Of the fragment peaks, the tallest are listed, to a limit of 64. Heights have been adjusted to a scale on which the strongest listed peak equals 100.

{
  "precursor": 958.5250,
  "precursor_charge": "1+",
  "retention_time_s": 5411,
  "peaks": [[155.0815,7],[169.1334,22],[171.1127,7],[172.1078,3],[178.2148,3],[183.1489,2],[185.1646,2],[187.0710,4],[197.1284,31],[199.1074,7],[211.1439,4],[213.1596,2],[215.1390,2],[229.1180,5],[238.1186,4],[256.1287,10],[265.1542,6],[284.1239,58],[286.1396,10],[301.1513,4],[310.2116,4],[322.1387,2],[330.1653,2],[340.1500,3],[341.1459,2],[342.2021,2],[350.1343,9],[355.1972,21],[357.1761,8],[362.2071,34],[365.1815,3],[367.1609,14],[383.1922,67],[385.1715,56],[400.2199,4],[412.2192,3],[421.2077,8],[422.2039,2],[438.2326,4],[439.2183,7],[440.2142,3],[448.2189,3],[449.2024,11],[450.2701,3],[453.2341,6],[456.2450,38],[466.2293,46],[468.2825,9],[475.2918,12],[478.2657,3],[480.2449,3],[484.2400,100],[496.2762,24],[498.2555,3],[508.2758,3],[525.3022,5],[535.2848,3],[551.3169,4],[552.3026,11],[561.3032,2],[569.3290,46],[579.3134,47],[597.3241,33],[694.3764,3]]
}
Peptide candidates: {"TPGEVIPVF": "99%"}
Mods: none
Chemical formula: C46H71N9O13
Explained intensity: 82%
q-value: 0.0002
Measured neutral mass: 957.518 Da
Residues whose order the peaks leave open: T1-P2, V8-F9
Peak labels:
internal PG 155.0815
internal PV-CO 169.1334
a2 171.1127
internal IP-CO 183.1489
internal VI-CO 185.1646
internal GE 187.0710
internal PV 197.1284
b2 199.1074
internal IP 211.1439
internal VI 213.1596
internal EV 229.1180
b3 256.1287
y2 265.1542
internal PGE 284.1239
internal GEV 286.1396
internal VIP 310.2116
internal EVI 342.2021
a4 357.1761
y3 362.2071
b4-H2O 367.1609
internal PGEV 383.1922
b4 385.1715
a5 456.2450
b5-H2O 466.2293
y4 475.2918
b5 484.2400
internal PGEVI 496.2762
a6 569.3290
b6-H2O 579.3134
b6 597.3241
b7 694.3764

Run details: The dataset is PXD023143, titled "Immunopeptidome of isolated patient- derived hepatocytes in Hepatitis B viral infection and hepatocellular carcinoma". The origin of the sample is Homo sapiens. Conditions of this sample: extract: HLA-I bound peptides (immunoprecipitation). No protease was used to prepare these peptides. The peptide ions were fragmented by HCD; the mass spectrometer was Orbitrap Fusion Lumos.